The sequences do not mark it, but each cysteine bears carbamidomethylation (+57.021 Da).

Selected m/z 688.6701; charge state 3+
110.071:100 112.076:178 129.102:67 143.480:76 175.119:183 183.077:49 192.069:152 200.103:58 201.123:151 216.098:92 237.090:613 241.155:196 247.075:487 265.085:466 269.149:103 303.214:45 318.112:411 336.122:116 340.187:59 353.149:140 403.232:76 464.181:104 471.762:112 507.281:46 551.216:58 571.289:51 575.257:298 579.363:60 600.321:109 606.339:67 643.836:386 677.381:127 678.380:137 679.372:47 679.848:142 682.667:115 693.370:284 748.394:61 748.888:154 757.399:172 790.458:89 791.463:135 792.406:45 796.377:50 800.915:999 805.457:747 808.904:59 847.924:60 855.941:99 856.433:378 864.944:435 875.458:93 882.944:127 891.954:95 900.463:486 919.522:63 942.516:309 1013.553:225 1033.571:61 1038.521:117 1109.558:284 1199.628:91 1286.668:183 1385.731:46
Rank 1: M[+31.9898]TAQSQVSWAHPEYIKR
Estimated confidence: probable
Modified residues: dioxidation on M1; Chemical formula: C90H138N26O28S; Theoretical neutral mass: 2062.9895 Da; Precursor error: -0.5 ppm; Source protein: Zinc finger protein sdc-3 (sdc-3, P34706); Residues: 1964-1980; Protein's organism: Caenorhabditis elegans; Precursor neutral mass: 2062.988 Da; Residues whose order the peaks leave open: M1-T2, P12-E13, Y14-I15
Identified fragments:
ion	m/z
y1	175.119
y2	303.214
y4	579.363
y6	805.457
y6(2+)	403.232
y7	942.516
y7(2+)	471.762
y8	1013.553
y8(2+)	507.281
y9	1199.628
y9(2+)	600.321
y10	1286.668
y10(2+)	643.836
y11	1385.731
y11(2+)	693.370
y12(2+)	757.399
y13(2+)	800.915
y14(2+)	864.944
y15(2+)	900.463
b2	265.085
b3	336.122
b4	464.181
b5	551.216
y12-H2O(2+)	748.394
y12-NH3(2+)	748.888
y13-NH3(2+)	792.406
y14-H2O(2+)	855.941
y14-NH3(2+)	856.433
y15-NH3(2+)	891.954
b2-H2O	247.075
b3-H2O	318.112
a2	237.090
precursor-H2O(3+)	682.667
internal-AQ	200.103
internal-QS	216.098
immonium H	110.071

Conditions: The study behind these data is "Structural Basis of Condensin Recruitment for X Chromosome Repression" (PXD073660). Sample from Caenorhabditis elegans. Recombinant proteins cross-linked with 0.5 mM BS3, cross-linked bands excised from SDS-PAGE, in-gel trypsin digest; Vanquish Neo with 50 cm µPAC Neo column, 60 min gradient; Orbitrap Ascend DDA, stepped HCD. Proteins were digested with trypsin. Measurements were performed with Orbitrap Ascend as the instrument.